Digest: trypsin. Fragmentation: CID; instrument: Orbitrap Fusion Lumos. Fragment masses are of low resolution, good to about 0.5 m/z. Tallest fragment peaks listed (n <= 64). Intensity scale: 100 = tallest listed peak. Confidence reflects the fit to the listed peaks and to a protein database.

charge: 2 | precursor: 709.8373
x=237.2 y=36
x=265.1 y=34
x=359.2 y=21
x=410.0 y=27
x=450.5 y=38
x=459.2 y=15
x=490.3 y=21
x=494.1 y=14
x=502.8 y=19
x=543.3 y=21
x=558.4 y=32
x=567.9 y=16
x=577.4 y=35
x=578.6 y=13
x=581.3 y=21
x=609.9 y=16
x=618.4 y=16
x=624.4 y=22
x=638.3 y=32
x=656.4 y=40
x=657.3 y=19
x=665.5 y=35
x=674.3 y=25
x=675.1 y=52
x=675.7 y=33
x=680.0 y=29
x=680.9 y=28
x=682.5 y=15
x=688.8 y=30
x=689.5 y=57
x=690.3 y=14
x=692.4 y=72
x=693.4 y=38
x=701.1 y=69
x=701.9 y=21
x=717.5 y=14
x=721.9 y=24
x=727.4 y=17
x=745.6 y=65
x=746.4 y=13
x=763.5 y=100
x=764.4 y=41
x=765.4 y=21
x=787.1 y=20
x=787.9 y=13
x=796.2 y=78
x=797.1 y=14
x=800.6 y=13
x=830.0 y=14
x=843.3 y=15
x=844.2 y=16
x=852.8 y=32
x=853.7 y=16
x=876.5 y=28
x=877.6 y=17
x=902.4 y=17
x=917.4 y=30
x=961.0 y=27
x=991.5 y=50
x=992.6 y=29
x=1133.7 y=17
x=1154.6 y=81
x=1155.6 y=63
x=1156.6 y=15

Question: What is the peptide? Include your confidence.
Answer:
#1 YTYDLADSLETK, very high

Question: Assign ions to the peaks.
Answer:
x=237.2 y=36 a2
x=265.1 y=34 b2
x=359.2 y=21 y3-H2O
x=410.0 y=27 unassigned
x=450.5 y=38 unassigned
x=459.2 y=15 unassigned
x=490.3 y=21 y4
x=494.1 y=14 unassigned
x=502.8 y=19 unassigned
x=543.3 y=21 b4
x=558.4 y=32 unassigned
x=567.9 y=16 unassigned
x=577.4 y=35 y5
x=578.6 y=13 unassigned
x=581.3 y=21 unassigned
x=609.9 y=16 unassigned
x=618.4 y=16 unassigned
x=624.4 y=22 unassigned
x=638.3 y=32 b5-H2O
x=656.4 y=40 b5
x=657.3 y=19 b5 isotope
x=665.5 y=35 unassigned
x=674.3 y=25 y6-H2O
x=675.1 y=52 unassigned
x=675.7 y=33 unassigned
x=680.0 y=29 unassigned
x=680.9 y=28 unassigned
x=682.5 y=15 unassigned
x=688.8 y=30 unassigned
x=689.5 y=57 unassigned
x=690.3 y=14 unassigned
x=692.4 y=72 y6
x=693.4 y=38 y6 isotope
x=701.1 y=69 parent-H2O++
x=701.9 y=21 unassigned
x=717.5 y=14 unassigned
x=721.9 y=24 unassigned
x=727.4 y=17 b6
x=745.6 y=65 unassigned
x=746.4 y=13 unassigned
x=763.5 y=100 y7
x=764.4 y=41 y7 isotope
x=765.4 y=21 unassigned
x=787.1 y=20 unassigned
x=787.9 y=13 unassigned
x=796.2 y=78 unassigned
x=797.1 y=14 unassigned
x=800.6 y=13 unassigned
x=830.0 y=14 unassigned
x=843.3 y=15 unassigned
x=844.2 y=16 unassigned
x=852.8 y=32 unassigned
x=853.7 y=16 unassigned
x=876.5 y=28 y8
x=877.6 y=17 y8 isotope
x=902.4 y=17 unassigned
x=917.4 y=30 unassigned
x=961.0 y=27 unassigned
x=991.5 y=50 y9
x=992.6 y=29 y9 isotope
x=1133.7 y=17 unassigned
x=1154.6 y=81 y10
x=1155.6 y=63 y10 isotope
x=1156.6 y=15 unassigned

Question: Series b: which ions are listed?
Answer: b2, b4, b5 and b6.